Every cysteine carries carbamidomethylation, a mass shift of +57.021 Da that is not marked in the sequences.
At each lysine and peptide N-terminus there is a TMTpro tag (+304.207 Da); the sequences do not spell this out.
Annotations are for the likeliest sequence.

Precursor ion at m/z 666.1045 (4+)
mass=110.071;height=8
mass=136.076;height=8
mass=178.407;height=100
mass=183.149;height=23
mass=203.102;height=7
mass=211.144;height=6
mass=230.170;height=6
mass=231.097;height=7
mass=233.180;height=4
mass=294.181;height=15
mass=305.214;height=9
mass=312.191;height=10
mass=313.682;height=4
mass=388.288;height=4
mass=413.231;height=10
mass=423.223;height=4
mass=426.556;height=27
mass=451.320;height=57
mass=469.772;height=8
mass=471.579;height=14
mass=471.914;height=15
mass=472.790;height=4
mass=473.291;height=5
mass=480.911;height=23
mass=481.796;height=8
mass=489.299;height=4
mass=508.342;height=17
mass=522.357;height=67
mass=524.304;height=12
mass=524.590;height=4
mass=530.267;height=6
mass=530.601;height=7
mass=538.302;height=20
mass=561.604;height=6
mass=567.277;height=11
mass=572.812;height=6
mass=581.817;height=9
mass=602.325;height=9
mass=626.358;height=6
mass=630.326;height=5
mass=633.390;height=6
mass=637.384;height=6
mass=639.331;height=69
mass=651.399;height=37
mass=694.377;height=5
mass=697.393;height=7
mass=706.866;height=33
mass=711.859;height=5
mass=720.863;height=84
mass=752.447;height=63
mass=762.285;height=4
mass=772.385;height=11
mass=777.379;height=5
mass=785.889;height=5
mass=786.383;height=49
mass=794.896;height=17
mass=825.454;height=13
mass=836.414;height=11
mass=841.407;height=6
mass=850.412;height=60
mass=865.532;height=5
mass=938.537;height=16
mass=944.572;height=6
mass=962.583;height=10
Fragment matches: Imm-H (110.07), Imm-Y (136.08), internal-PL-28 (183.15), internal-TE-28 (203.10), internal-PL (211.14), internal-TE (231.10), internal-PLT-18 (294.18), cleaved tag (305.21), internal-PLT (312.19), b(3)(2+) (313.68), b(5)(2+) (413.23), b(9)(3+) (426.56), y(1) (451.32), b(6)(2+) (469.77), y(6)-18(2+) (472.79), b(10)(3+) (480.91), y(6)(2+) (481.80), b(2) (489.30), y(2) (522.36), b(11)(3+) (524.59), b(7)(2+) (538.30), b(12)(3+) (567.28), b(8)-18(2+) (572.81), b(8)(2+) (581.82), b(3) (626.36), b(9)-18(2+) (630.33), y(3)-18 (633.39), b(9)(2+) (639.33), y(3) (651.40), b(4) (697.39), b(10)-18(2+) (711.86), b(10)(2+) (720.86), y(4) (752.45), b(11)-18(2+) (777.38), b(11)(2+) (786.38), b(5) (825.45), b(12)-18(2+) (841.41), b(12)(2+) (850.41), y(5) (865.53), b(6) (938.54), y(6)-18 (944.57), y(6) (962.58)
Interpretation: PSHAQLHSDYMQPLTEAK (confidence 99%)
Modified residues: only the fixed ones; Theoretical neutral mass: 2660.3878 Da; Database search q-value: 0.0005; Source protein: Xaa-Pro aminopeptidase 3 (XPNPEP3, Q9NQH7); Location: 209-226; Taxon: Homo sapiens; Neutral mass: 2660.389 Da; Residues whose order the peaks leave open: P1-S2

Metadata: Taxon: Homo sapiens. Enzyme: trypsin. Tandem mass spectra were obtained on Orbitrap Fusion Lumos by means of HCD fragmentation.